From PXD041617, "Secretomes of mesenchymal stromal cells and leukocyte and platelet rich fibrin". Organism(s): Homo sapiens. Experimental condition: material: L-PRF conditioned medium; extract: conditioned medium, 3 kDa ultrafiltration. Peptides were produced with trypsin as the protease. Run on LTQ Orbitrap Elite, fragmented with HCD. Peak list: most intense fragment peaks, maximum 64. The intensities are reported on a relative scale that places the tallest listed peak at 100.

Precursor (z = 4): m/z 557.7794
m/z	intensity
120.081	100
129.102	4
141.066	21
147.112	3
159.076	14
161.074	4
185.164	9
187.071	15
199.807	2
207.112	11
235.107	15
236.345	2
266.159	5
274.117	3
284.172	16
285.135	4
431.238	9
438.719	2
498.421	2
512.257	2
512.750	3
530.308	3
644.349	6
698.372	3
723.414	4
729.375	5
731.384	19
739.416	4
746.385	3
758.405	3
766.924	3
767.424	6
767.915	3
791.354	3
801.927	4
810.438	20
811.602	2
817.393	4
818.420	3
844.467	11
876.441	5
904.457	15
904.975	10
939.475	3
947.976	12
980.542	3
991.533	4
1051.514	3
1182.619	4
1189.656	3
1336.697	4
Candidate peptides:
- ADFSGMSSARNLFLSNVFHK	very strong
Theoretical neutral mass: 2227.0844 Da
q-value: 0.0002
Source protein: Serpin B10 (SERPINB10, P48595)
Position in protein: 320-339
Species: Homo sapiens
Neutral mass: 2227.088 Da
Order not fixed by the main ion series: A1-D2, G5-M6, A9-L12
Fragment matches:
  120.081 Imm-F
  810.438 y14++
  731.384 y6+
  284.172 y2+
  235.107 internal-FS
  187.071 b2+
  904.457 y16++
  159.076 a2+
  947.976 y17++
  844.467 y7+
  207.112 internal-FS-CO
  431.238 y3+
  644.349 y5+
  266.159 y2-H2O+
  991.533 y8+
  285.135 internal-FH
  801.927 y14-NH3++
  723.414 y12++
  129.102 y1-H2O+
  758.405 y13-NH3++
  766.924 y13++
  147.112 y1+
  530.308 y4+
  939.475 y17-NH3++